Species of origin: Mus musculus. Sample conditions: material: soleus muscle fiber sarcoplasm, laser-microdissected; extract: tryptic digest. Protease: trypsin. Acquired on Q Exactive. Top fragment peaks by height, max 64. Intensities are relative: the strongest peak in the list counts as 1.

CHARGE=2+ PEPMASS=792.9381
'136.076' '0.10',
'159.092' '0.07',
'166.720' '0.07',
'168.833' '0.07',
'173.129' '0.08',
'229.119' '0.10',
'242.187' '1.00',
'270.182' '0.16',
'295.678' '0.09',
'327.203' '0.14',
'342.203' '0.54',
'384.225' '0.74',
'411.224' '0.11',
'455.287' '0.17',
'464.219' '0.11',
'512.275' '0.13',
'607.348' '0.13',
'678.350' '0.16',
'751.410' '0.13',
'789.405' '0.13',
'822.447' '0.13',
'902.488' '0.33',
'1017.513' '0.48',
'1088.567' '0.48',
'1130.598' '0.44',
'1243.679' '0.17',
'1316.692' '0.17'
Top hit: (cam)-VIGGLPDVVTIMEGK (40%)
Peaks accounted for: 464.219 [y4] | 678.350 [y6] | 1088.567 [y10] | 270.182 [b2] | 327.203 [b3] | 384.225 [b4] | 242.187 [a2] | 411.224 [internal PDVV] | 512.275 [internal PDVVT]